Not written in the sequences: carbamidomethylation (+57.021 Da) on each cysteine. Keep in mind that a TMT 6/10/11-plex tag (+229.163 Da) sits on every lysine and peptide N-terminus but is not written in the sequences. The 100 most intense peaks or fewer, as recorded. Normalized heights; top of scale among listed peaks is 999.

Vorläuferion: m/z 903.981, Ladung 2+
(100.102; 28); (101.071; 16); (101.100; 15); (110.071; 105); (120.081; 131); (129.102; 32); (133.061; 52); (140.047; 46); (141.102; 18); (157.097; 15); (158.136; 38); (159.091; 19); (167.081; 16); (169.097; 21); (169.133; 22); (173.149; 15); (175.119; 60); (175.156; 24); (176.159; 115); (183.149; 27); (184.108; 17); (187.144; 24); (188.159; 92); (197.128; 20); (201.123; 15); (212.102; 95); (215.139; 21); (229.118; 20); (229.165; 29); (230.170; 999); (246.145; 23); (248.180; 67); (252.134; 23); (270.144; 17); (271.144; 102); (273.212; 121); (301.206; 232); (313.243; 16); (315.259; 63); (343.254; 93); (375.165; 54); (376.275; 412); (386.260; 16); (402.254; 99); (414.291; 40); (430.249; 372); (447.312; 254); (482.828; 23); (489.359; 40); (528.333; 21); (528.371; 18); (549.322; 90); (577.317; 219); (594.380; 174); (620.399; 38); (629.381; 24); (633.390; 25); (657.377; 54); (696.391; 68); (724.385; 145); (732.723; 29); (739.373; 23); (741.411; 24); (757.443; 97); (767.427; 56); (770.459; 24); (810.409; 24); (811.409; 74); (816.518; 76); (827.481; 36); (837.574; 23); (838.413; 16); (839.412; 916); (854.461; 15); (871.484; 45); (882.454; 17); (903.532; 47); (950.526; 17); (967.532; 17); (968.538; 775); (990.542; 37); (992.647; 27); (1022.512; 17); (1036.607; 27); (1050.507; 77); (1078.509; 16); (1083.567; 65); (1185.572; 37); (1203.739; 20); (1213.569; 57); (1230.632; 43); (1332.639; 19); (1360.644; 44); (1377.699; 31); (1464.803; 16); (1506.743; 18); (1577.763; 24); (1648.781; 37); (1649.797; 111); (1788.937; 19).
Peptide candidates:
1. AEFFDPNYFAK (0.99)
Mods: only the fixed ones
Elemental formula: C82[13C]8H125N15[15N]2O22
Explained intensity: 70%
Species: Nematostella vectensis
What each peak is: 376.275 [y1] | 447.312 [y2] | 594.380 [y3] | 757.443 [y4] | 871.484 [y5] | 968.538 [y6] | 1083.567 [y7] | 1230.632 [y8] | 1377.699 [y9] | 1506.743 [y10] | 301.206 [b1] | 430.249 [b2] | 577.317 [b3] | 724.385 [b4] | 839.412 [b5] | 1050.507 [b7] | 1213.569 [b8] | 1360.644 [b9] | 854.461 [y5-NH3] | 273.212 [a1] | 402.254 [a2] | 549.322 [a3] | 696.391 [a4] | 1022.512 [a7] | 1185.572 [a8] | 1332.639 [a9] | 184.108 [int PN-CO] | 212.102 [int PN] | 375.165 [int PNY] | 120.081 [immonium F] | 230.170 [tag ion]

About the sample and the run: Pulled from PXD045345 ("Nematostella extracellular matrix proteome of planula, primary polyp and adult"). Taxon: Nematostella vectensis. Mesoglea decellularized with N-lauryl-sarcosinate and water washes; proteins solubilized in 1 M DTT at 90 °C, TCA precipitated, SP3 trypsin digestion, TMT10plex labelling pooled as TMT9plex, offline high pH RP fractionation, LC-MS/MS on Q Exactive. The sample: material: decellularized mesoglea (extracellular matrix). Digested with trypsin. The instrument was Q Exactive.